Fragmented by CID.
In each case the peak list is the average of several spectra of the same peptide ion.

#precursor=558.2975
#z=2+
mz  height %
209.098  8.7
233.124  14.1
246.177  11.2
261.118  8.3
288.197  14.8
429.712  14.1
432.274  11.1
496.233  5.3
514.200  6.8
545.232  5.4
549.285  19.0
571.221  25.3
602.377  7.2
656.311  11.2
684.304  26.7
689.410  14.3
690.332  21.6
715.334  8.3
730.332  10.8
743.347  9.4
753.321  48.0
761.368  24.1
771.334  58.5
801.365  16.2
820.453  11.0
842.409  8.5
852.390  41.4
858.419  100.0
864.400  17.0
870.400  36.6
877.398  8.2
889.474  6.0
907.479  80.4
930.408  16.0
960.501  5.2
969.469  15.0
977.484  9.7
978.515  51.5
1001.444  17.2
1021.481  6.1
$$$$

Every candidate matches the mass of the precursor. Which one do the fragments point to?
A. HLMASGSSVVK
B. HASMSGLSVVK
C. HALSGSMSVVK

(B)

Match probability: 0.99
Interpreted peaks:
mz,ion
907.48,y9
771.33,b8
978.52,y10
753.32,b8-H2O
852.39,b9-H2O
870.40,b9
684.30,b7
571.22,b6
549.29,parent-H2O++
969.47,b10
689.41,y7
656.31,a7
246.18,y2
432.27,y4
820.45,y8
743.35,a8
209.10,b2
842.41,a9
602.38,y6
514.20,b5
889.47,y9-H2O
960.50,y10-H2O